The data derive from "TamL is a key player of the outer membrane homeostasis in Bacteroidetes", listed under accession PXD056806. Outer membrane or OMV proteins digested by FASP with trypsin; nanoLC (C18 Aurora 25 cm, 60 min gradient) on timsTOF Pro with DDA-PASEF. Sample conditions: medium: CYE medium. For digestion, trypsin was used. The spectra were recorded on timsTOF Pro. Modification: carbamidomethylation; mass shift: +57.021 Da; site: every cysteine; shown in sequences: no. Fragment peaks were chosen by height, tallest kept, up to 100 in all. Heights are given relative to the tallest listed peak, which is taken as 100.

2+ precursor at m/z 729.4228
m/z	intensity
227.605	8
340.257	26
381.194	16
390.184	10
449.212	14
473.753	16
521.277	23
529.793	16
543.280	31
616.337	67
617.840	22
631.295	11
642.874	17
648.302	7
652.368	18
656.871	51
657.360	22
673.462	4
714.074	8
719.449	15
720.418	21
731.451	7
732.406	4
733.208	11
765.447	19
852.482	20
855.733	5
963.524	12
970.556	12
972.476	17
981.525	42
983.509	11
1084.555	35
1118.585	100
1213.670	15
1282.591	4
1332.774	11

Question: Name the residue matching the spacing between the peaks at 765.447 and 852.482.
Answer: The interval measures 87.035 and matches serine (S), residue mass 87.032.

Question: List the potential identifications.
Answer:
1. LIIHESIYDKVK (very strong)

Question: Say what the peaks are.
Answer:
- b3, 340.257
- y10^2, 616.337
- y5, 652.368
- parent-18^2, 720.418
- y6, 765.447
- y7, 852.482
- y8-18, 963.524
- y8, 981.525
- b9, 1084.555
- y9, 1118.585
- y10-18, 1213.670

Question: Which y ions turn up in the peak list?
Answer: y5, y6, y7, y8, y9 and y10.